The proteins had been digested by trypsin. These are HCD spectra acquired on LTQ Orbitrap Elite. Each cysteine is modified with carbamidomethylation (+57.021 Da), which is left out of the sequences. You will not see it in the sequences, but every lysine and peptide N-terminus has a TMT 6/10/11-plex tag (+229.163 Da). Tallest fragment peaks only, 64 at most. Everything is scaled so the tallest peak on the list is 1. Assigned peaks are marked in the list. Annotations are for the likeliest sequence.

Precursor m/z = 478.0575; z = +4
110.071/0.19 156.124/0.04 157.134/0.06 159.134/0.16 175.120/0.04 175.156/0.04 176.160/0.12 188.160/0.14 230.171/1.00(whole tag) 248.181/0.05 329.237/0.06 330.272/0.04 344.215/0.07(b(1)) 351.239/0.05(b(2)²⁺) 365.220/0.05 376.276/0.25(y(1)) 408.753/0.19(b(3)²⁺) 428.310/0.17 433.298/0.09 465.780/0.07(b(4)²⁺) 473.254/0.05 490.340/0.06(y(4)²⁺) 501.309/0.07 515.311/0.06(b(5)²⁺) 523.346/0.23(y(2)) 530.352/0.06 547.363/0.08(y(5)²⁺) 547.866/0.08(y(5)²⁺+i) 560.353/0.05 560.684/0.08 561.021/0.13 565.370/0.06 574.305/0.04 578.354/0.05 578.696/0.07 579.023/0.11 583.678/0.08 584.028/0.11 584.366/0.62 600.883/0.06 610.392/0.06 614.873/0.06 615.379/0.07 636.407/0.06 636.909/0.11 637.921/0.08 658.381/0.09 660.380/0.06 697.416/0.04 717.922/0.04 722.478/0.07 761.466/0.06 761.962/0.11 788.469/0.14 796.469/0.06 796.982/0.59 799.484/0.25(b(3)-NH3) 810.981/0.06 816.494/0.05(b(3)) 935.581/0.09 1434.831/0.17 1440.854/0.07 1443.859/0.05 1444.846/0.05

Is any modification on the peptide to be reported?
Nope.

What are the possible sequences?
NKDNVKFK [99%]

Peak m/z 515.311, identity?
The ion b(5)²⁺ gives the peak at m/z 515.311; it corresponds to the first 5 residues (NKDNV), charge 2+.

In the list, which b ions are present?
b1, b2, b3, b4 and b5.

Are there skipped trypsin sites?
The chain stayed uncut after K2 and K6, which makes 2.